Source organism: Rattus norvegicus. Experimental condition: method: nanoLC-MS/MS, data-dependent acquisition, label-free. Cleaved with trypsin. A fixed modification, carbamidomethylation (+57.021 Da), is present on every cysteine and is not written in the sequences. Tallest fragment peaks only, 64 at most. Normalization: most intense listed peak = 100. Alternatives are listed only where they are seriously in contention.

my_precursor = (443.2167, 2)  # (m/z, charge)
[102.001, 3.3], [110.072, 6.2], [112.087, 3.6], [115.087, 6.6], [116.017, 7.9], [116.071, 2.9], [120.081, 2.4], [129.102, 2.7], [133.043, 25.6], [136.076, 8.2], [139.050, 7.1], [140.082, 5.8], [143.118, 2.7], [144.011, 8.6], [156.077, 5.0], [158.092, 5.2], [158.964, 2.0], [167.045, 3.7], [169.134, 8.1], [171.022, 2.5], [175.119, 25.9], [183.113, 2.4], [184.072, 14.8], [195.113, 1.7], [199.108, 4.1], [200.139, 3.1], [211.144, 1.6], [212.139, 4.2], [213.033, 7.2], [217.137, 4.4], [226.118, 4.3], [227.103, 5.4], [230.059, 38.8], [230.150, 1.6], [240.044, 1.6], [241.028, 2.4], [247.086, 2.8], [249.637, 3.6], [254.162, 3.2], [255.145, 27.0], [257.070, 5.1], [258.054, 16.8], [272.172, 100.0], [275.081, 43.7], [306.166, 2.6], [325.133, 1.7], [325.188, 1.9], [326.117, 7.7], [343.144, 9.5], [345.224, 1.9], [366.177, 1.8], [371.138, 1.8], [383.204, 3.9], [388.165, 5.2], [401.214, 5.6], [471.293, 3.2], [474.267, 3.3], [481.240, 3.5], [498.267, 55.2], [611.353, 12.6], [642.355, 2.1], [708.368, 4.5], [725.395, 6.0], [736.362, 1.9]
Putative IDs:
  CNLPEPR (0.99)
Modified residues: only the fixed ones; Theoretical neutral mass: 884.4174 Da; Precursor error: +1.6 ppm; Intensity explained: 64%; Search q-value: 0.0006; Peptide ends: one end was not made by the enzyme
Fragment matches:
112.087 imm(R-17)
133.043 a(1)
158.092 y(1)-17
175.119 y(1)
199.108 int(PE-28)
211.144 int(LP)
227.103 int(PE)
247.086 a(2)
249.637 y(4)(2+)
254.162 y(2)-18
255.145 y(2)-17
257.070 b(2)-18
258.054 b(2)-17
272.172 y(2)
275.081 b(2)
325.188 int(NLP)
371.138 b(3)-17
383.204 y(3)-18
388.165 b(3)
401.214 y(3)
481.240 y(4)-17
498.267 y(4)
611.353 y(5)
708.368 y(6)-17
725.395 y(6)